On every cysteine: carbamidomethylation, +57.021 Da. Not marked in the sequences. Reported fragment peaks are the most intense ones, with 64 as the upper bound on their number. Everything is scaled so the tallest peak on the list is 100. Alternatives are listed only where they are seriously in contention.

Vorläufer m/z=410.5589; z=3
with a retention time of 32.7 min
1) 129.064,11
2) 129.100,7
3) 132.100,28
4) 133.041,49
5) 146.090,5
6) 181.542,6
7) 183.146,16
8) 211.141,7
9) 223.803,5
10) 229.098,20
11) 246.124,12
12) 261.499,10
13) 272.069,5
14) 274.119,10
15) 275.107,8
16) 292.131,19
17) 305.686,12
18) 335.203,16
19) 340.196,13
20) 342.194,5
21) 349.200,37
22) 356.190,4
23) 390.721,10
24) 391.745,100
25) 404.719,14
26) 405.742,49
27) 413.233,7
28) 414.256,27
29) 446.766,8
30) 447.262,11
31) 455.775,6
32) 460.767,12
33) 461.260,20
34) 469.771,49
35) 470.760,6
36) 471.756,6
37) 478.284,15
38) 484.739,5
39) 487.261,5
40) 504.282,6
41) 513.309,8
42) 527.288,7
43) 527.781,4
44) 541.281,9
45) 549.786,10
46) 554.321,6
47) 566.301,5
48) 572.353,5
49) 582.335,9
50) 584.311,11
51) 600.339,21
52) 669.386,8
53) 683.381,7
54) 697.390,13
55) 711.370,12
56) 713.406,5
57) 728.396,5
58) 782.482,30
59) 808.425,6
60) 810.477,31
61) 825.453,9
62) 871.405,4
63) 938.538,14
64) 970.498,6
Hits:
1. IKRDSPIQCI (99%)
PTMs: only the fixed ones
Chemical formula: C52H92N16O16S
Error: -4.0 ppm
Explained intensity: 47%
Backbone bonds with an ion: 6 of 9
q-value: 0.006
Organism: Homo sapiens
Identified fragments: {"132.100": "y1", "292.131": "y2", "513.309": "b4", "600.339": "b5", "697.390": "b6", "349.200": "b6++", "810.477": "b7", "405.742": "b7++", "938.538": "b8", "469.771": "b8++", "549.786": "b9++", "274.119": "y2-H2O", "582.335": "b5-H2O", "340.196": "b6-H2O++", "460.767": "b8-H2O++", "461.260": "b8-NH3++", "782.482": "a7", "487.261": "int(KRDS)", "133.041": "imm C(cam)"}

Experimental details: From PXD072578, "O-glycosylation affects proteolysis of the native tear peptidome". This sample is of Homo sapiens origin. No digest: the peptides were measured without adding a protease. How were the spectra acquired? On Orbitrap Eclipse, using HCD.